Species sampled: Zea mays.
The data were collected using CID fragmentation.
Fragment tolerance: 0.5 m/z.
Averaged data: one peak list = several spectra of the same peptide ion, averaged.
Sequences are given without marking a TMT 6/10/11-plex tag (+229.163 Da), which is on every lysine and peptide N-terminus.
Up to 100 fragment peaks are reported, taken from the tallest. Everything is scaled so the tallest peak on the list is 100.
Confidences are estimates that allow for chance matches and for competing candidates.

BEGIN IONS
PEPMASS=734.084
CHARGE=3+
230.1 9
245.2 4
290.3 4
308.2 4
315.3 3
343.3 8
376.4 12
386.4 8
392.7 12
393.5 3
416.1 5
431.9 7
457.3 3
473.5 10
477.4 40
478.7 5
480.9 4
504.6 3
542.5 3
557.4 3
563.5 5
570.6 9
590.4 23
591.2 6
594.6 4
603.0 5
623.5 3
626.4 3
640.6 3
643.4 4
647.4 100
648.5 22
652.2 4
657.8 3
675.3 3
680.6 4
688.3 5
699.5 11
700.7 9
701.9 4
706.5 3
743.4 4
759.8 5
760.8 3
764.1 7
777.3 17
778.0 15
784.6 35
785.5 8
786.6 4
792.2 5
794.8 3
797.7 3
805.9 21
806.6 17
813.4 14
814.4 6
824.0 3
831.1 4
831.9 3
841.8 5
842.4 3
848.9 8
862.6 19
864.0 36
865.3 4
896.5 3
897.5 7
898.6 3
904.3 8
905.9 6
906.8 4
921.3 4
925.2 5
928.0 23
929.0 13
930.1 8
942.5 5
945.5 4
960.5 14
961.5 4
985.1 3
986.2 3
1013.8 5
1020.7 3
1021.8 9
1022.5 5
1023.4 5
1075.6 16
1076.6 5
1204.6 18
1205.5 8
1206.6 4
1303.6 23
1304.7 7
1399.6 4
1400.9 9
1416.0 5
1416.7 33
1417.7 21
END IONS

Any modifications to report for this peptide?
No modifications to list.

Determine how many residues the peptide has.
Residue count: 15.

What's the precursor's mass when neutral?
2199.230 Da, found by subtracting 1.00728 from the m/z and multiplying the difference by 3.

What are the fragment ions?
477.4 (y2); 590.4 (y3); 647.4 (y4); 784.6 (y5); 392.7 (y5++); 897.5 (y6); 563.5 (y8++); 343.3 (b1); 457.3 (b2); 699.5 (b4); 813.4 (b5); 960.5 (b6); 1075.6 (b7); 1204.6 (b8); 1303.6 (b9); 1416.7 (b10); 777.3 (b11++); 805.9 (b12++); 862.6 (b13++); 942.5 (b6-H2O); 542.5 (a3); 591.2 (y3 isotope); 648.5 (y4 isotope); 785.5 (y5 isotope); 814.4 (b5 isotope); 898.6 (y6 isotope); 961.5 (b6 isotope); 1076.6 (b7 isotope); 1205.5 (b8 isotope); 1304.7 (b9 isotope); 1417.7 (b10 isotope)

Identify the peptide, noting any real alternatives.
INIENFDEVLHGITK
How sure: near certain, 99%
Alternative assignments: none

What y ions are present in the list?
y2, y3, y4, y5, y6 and y8.